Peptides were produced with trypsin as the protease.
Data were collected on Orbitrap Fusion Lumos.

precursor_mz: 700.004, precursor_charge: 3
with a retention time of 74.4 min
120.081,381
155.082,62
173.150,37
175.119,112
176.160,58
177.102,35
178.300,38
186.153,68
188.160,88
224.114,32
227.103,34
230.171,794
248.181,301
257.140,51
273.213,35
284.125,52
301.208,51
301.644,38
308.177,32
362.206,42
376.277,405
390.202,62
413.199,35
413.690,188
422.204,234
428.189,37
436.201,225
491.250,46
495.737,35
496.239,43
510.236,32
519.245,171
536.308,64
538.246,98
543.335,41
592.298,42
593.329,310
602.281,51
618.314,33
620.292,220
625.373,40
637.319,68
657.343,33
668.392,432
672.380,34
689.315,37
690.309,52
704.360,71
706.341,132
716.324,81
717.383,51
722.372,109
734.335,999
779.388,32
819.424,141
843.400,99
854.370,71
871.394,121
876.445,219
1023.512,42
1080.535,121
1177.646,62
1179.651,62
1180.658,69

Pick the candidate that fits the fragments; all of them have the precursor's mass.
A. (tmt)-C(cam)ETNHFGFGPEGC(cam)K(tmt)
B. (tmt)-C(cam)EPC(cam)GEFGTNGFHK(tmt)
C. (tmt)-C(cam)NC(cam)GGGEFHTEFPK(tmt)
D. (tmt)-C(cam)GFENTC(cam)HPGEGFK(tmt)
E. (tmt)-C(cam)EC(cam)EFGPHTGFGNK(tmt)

Option A, (tmt)-C(cam)ETNHFGFGPEGC(cam)K(tmt). Matches (b and y ions) = 15 for A, 3 for B, 2 for C, 2 for D and 3 for E.

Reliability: almost certain
Annotated peaks: [(120.081, "immonium F"), (155.082, "int(GP)"), (227.103, "int(PE)"), (230.171, "whole tag"), (284.125, "int(GPE)"), (362.206, "a1+"), (376.277, "y1+"), (390.202, "b1+"), (436.201, "b5++"), (491.250, "a2+"), (519.245, "b2+"), (536.308, "y2+"), (538.246, "b7++"), (592.298, "a3+"), (593.329, "y3+"), (602.281, "b3-H2O+"), (620.292, "b3+"), (704.360, "y4-H2O+"), (706.341, "a4+"), (716.324, "b4-H2O+"), (722.372, "y4+"), (734.335, "b4+"), (819.424, "y5+"), (843.400, "a5+"), (854.370, "b5-NH3+"), (871.394, "b5+"), (876.445, "y6+"), (1023.512, "y7+"), (1080.535, "y8+")]